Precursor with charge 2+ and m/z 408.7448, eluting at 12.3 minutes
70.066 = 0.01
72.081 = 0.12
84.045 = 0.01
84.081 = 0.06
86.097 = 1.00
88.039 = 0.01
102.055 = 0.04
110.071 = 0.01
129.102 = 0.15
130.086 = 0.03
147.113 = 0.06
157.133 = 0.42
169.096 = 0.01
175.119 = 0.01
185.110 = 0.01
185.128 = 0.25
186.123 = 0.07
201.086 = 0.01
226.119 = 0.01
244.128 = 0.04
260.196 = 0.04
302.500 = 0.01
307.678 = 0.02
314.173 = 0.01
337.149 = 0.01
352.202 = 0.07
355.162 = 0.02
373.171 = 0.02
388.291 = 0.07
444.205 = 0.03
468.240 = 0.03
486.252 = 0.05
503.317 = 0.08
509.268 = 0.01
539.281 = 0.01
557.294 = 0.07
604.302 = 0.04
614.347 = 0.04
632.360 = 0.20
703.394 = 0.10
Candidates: {"LAEDKIK": 0.99}
Error: -0.3 ppm | Explained intensity: 89% | Bond coverage: 6 of 6 | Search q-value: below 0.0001 | Precursor neutral mass: 815.475 Da
Annotated peaks: [(147.11, "y1"), (260.20, "y2"), (388.29, "y3"), (503.32, "y4"), (632.36, "y5"), (703.39, "y6"), (352.20, "y6++"), (185.13, "b2"), (314.17, "b3"), (557.29, "b5"), (129.10, "y1-H2O"), (130.09, "y1-NH3"), (614.35, "y5-H2O"), (307.68, "y5-H2O++"), (539.28, "b5-H2O"), (157.13, "a2"), (201.09, "int AE"), (244.13, "int DK"), (355.16, "int EDK-H2O"), (373.17, "int EDK"), (444.21, "int AEDK"), (486.25, "int EDKI"), (84.05, "imm. E-H2O"), (84.08, "imm. K-NH3"), (86.10, "imm. L/I"), (88.04, "imm. D"), (102.06, "imm. E")]

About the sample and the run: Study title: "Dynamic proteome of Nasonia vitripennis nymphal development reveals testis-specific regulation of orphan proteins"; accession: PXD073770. Organism: Nasonia vitripennis. The protease here was trypsin. The mass spectrometer used for acquisition was Q Exactive HF.